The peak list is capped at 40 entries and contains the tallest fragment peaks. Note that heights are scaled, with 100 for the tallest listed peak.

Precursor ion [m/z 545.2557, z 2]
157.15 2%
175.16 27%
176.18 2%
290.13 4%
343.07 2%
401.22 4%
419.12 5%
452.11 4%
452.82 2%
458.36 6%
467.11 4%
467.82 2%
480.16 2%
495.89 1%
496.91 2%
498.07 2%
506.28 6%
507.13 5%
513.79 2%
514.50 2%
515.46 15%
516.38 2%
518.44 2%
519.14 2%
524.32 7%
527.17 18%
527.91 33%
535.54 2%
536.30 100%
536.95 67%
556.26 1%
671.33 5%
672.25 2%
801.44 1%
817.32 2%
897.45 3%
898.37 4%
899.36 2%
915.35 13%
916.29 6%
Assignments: 175.16 y1 +R, 290.13 y2 +D, 419.12 y3 +E, 467.11 y8^2, 556.26 b5, 671.33 b6 +D, 915.35 b8 +ED, 401.22 y3-H2O, 897.45 b8-H2O, 898.37 b8-NH3, 536.30 precursor-H2O^2, 899.36 b8-NH3 iso1
Peptide: RGEGRDEDR (0.99)
PTMs: none
Monoisotopic mass: 1088.4959 Da
Intensity explained: 47%
Observed mass: 1088.497 Da
Order not shown by the fragments: G2-R5

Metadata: Protein cleavage by trypsin. Fragmented using HCD. Low-resolution MS/MS; allow 0.5 m/z on fragment masses.